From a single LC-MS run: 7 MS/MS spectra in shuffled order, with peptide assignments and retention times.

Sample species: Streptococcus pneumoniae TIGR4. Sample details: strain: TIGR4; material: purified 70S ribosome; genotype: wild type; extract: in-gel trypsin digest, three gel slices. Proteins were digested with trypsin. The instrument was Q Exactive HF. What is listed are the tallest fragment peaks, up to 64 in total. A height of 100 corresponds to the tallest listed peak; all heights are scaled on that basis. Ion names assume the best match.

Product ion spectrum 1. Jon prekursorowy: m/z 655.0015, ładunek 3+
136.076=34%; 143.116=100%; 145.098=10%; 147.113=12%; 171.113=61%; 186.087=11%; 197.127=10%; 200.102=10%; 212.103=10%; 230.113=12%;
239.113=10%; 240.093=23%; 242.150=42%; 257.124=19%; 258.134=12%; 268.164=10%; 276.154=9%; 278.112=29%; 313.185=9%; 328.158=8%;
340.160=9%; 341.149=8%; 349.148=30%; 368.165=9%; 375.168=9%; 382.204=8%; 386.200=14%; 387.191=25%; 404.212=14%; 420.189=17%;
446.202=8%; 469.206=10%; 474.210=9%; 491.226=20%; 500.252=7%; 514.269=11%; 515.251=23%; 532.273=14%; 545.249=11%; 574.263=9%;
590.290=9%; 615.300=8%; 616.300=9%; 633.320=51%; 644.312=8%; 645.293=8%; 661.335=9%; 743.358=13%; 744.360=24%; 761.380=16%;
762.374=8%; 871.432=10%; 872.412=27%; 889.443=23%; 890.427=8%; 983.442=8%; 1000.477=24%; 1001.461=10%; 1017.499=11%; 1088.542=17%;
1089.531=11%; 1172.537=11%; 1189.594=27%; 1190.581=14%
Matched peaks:
y1: 147.113
y2: 276.154
y3: 404.212
y4: 532.273
y5: 633.320
y6: 761.380
y7: 889.443
y8: 1017.499
y9: 1088.542
y10: 1189.594
b2: 171.113
b3: 242.150
b4: 313.185
b6: 590.290
b7: 661.335
y3-H2O: 386.200
y3-NH3: 387.191
y4-H2O: 514.269
y4-NH3: 515.251
y5-H2O: 615.300
y5-NH3: 616.300
y6-H2O: 743.358
y6-NH3: 744.360
y7-H2O: 871.432
y7-NH3: 872.412
y8-NH3: 1000.477
y8-H2O++: 500.252
y10-NH3: 1172.537
b7-NH3: 644.312
a2: 143.116
int NA: 186.087
int AQ: 200.102
int QT-H2O: 212.103
int QT: 230.113
int QQ: 257.124
int YN: 278.112
int AYN: 349.148
int AAYN: 420.189
immonium Y: 136.076
Proposed sequence: AVAAYNALTAQQQTQQEK
Confidence: confident, 99%
RT (min): 47.5

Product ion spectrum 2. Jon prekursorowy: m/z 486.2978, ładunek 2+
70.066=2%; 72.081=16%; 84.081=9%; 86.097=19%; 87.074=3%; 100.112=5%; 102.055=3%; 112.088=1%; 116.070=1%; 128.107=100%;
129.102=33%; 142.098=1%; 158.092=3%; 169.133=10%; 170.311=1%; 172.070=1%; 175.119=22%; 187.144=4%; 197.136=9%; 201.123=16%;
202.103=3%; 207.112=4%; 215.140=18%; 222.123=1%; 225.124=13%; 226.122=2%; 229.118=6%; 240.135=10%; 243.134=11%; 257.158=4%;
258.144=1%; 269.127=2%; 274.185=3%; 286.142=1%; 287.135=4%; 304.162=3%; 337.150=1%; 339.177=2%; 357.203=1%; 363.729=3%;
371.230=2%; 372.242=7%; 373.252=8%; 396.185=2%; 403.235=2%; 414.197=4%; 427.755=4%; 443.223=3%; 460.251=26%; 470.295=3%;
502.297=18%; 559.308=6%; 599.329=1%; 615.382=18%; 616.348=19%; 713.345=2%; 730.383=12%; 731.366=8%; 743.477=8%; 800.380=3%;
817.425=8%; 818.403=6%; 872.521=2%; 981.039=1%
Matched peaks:
y1: 175.119
y2: 274.185
y3: 373.252
y4: 502.297
y5: 615.382
y6: 743.477
y6++: 372.242
y7: 872.521
b2: 229.118
b4: 470.295
y1-NH3: 158.092
y2-NH3: 257.158
y6-NH3++: 363.729
y7-H2O++: 427.755
a2: 201.123
int EKI: 371.230
immonium V: 72.081
immonium K-NH3: 84.081
immonium L/I: 86.097
immonium E: 102.055
immonium R-NH3: 112.088
Proposed sequence: VEKIEVVR
Confidence: confident, 99%
RT (min): 38.3

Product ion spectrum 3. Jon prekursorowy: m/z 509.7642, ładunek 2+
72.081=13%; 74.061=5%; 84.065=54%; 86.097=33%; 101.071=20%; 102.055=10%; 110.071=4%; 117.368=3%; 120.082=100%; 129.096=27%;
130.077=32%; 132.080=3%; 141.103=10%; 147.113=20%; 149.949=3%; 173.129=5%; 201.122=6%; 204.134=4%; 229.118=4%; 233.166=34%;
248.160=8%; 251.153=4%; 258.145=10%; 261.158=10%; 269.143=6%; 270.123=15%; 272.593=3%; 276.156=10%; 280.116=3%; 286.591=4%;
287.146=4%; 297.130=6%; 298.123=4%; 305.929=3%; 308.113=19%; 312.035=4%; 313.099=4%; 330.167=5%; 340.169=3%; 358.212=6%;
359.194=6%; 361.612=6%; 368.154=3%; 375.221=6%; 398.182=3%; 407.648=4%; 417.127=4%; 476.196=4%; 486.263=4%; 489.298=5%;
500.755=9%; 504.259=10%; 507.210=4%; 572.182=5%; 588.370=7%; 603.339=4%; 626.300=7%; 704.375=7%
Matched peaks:
y1: 147.113
y2: 276.156
y3: 375.221
y4: 504.259
y5: 603.339
y6: 704.375
y2-H2O: 258.145
y4-H2O: 486.263
b2-H2O: 297.130
b2-NH3: 298.123
b3-H2O: 398.182
b5-H2O: 626.300
a1: 101.071
a2: 287.146
precursor-H2O++: 500.755
int TVE: 330.167
immonium V: 72.081
immonium T: 74.061
immonium E: 102.055
Proposed sequence: QWTVEVEK
Confidence: confident, 99%
RT (min): 49.2

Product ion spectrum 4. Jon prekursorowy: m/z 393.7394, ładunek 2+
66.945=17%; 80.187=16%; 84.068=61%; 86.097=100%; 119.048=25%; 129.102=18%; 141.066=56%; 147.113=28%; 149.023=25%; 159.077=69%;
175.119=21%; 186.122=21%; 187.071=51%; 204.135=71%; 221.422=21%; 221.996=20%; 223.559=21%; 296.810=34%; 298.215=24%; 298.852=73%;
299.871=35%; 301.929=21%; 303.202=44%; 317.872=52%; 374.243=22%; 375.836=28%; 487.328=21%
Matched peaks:
y1: 147.113
y2: 204.135
y3: 303.202
y4: 374.243
y5: 487.328
b2: 187.071
y1-H2O: 129.102
y2-H2O: 186.122
a2: 159.077
int LLA: 298.215
immonium L/I: 86.097
Proposed sequence: GELLAVGK
Confidence: confident, 99%
RT (min): 40.5

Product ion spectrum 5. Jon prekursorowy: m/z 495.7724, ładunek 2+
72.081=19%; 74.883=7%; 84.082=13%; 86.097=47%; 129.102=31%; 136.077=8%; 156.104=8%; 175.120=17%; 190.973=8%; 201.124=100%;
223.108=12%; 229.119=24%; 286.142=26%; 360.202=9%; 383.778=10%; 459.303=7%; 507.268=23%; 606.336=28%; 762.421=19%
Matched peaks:
y1: 175.120
y3: 360.202
y4: 507.268
y5: 606.336
y7: 762.421
b2: 229.119
b3: 286.142
a2: 201.124
immonium V: 72.081
immonium L/I: 86.097
Proposed sequence: DIGVVFGQR
Confidence: confident, 99%
RT (min): 57.7

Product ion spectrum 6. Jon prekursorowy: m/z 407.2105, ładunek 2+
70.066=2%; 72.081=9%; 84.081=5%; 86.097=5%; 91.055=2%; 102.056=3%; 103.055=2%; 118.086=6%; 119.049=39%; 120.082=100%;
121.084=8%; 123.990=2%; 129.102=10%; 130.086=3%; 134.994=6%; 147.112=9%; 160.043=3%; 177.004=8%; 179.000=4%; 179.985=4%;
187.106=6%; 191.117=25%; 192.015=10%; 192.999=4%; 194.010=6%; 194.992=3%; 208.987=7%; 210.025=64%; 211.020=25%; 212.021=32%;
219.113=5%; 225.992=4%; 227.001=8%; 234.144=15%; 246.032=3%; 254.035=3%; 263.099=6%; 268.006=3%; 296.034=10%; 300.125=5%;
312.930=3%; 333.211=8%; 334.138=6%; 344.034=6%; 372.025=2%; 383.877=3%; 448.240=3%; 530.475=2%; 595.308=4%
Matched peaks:
y1: 147.112
y2: 234.144
y3: 333.211
y4: 448.240
y5: 595.308
b2: 219.113
y1-H2O: 129.102
y1-NH3: 130.086
a2: 191.117
int AFD: 334.138
immonium V: 72.081
immonium K-NH3: 84.081
immonium F: 120.082
immonium F isotope: 121.084
Proposed sequence: FAFDVSK
Confidence: confident, 99%
RT (min): 52.7

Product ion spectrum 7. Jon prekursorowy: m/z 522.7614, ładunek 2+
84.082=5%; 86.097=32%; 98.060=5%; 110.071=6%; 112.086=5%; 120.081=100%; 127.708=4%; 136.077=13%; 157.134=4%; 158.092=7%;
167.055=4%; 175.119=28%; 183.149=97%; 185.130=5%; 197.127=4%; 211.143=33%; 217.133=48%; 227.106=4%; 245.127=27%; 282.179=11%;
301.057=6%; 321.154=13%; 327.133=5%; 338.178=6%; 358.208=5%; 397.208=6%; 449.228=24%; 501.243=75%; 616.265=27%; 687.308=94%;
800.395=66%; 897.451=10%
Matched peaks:
y1: 175.119
y2: 338.178
y3: 501.243
y4: 616.265
y5: 687.308
y6: 800.395
y7: 897.451
y7++: 449.228
b2: 245.127
b3: 358.208
y1-NH3: 158.092
y2-NH3: 321.154
a2: 217.133
int PL-CO: 183.149
int PL: 211.143
int PLA: 282.179
int YY: 327.133
int PLAD: 397.208
immonium L/I: 86.097
immonium R-NH3: 112.086
immonium F: 120.081
immonium Y: 136.077
Proposed sequence: FPLADYYR
Confidence: confident, 99%
RT (min): 61.1